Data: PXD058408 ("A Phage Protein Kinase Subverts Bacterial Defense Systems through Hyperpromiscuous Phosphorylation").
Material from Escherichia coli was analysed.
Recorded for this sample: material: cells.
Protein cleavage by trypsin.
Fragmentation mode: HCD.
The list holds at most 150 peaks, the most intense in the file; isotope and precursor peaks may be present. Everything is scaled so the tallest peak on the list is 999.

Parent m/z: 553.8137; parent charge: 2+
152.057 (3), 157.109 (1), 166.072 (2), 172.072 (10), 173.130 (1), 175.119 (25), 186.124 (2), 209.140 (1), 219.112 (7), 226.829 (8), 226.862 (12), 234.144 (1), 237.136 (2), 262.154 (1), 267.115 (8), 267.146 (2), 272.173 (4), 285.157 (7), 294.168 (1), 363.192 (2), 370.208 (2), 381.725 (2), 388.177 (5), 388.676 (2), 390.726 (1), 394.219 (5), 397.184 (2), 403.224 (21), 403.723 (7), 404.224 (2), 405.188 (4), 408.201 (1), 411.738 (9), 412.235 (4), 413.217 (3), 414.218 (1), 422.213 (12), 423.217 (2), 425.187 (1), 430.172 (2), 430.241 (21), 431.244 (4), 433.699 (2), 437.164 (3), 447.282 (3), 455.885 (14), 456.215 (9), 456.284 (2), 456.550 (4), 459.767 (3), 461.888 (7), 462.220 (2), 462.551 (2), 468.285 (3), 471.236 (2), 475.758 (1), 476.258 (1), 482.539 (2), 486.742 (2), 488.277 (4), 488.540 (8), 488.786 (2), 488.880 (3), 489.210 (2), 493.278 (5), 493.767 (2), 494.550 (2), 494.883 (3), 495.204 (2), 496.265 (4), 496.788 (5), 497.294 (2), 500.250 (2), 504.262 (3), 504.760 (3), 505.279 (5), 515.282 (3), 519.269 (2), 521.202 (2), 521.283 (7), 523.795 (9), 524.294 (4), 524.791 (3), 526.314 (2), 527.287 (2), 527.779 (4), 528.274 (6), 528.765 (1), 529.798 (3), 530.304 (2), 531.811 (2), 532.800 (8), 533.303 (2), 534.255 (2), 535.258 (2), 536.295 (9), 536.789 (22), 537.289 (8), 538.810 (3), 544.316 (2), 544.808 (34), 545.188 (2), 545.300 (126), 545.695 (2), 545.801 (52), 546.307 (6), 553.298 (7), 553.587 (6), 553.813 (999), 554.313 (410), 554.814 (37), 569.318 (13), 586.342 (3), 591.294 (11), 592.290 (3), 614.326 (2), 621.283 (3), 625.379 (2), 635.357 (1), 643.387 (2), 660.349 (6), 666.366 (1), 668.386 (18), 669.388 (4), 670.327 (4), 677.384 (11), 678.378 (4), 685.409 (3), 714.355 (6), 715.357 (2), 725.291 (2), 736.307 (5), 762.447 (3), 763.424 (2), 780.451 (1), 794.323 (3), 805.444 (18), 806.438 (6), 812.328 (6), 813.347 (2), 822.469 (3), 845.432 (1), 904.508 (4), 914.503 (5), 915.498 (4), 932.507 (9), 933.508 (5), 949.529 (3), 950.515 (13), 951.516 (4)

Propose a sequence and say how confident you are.
1) NGLHVRPASR [0.99]

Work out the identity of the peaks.
157.109 is y1-H2O, 172.072 is b2, 175.119 is y1, 209.140 is internal-HV-CO, 237.136 is internal-HV, 262.154 is y2, 267.146 is b3-H2O, 285.157 is b3, 394.219 is a4, 403.224 is y7-NH3++, 403.723 is y7-NH3++ iso1, 404.224 is y7-NH3++ iso2, 405.188 is b4-NH3, 411.738 is y7++, 412.235 is y7++ iso1, 413.217 is y4-NH3, 414.218 is y4-NH3 iso1, 422.213 is b4, 423.217 is b4 iso1, 430.241 is y4, 431.244 is y4 iso1, 459.767 is y8-NH3++, 468.285 is y8++, 488.277 is y9-NH3++, 496.788 is y9++, 497.294 is y9++ iso1, 504.262 is b5-NH3, 521.283 is b5, 544.808 is prec-H2O++, 545.300 is prec-NH3++, 545.801 is prec-NH3++ iso1, 546.307 is prec-NH3++ iso2, 553.813 is prec++, 554.313 is prec++ iso1, 554.814 is prec++ iso2, 569.318 is y5-NH3, 586.342 is y5, 668.386 is y6-NH3, 669.388 is y6-NH3 iso1, 677.384 is b6, 685.409 is y6, 805.444 is y7-NH3, 822.469 is y7, 904.508 is a9, 914.503 is b9-H2O, 932.507 is b9, 933.508 is b9 iso1